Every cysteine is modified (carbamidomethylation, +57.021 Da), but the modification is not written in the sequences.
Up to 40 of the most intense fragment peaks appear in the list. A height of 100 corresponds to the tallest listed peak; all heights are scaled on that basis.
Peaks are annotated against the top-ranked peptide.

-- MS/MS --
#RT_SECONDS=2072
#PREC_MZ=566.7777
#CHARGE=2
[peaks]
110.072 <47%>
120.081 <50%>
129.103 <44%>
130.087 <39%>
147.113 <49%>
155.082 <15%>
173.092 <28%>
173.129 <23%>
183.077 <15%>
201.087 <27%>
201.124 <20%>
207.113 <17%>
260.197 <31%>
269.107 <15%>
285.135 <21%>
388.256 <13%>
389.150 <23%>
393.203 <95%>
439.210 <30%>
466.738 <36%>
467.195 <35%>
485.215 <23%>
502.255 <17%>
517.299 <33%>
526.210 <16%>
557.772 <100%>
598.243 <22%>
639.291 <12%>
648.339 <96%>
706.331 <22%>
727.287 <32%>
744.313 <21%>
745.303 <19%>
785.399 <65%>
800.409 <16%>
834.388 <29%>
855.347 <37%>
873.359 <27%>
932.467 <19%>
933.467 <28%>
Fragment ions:
* 147.113 = y1 +K
* 260.197 = y2 +L
* 388.256 = y3 +Q
* 517.299 = y4 +E
* 648.339 = y5 +M
* 785.399 = y6 +H
* 393.203 = y6 2+
* 932.467 = y7 +F
* 466.738 = y7 2+
* 502.255 = y8 2+ +A
* 201.087 = b2 +Q[Deamidated]A
* 485.215 = b4 +FH
* 745.303 = b6 +ME
* 873.359 = b7 +Q
* 129.103 = y1-H2O
* 130.087 = y1-NH3
* 183.077 = b2-H2O
* 598.243 = b5-H2O
* 727.287 = b6-H2O
* 855.347 = b7-H2O
* 173.092 = a2
* 557.772 = precursor-H2O 2+
* 269.107 = int(HM)
* 285.135 = int(FH)
* 389.150 = int(MEQ)
* 526.210 = int(HMEQ)
* 110.072 = Imm-H
* 120.081 = Imm-F
ID: Q[Deamidated]AFHMEQLK (confidence 0.99)
Chemical formula: C50H77N13O15S; Theoretical neutral mass: 1131.5383 Da; Mass error: +2.3 ppm; Intensity explained: 80%; Protein match: SWI/SNF complex subunit SMARCC2 (SMARCC2, Q8TAQ2); Residues: 932-940; Residues the ladder does not order: none

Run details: Derived from Homo sapiens. Digestion: trypsin. Dissociation method: HCD.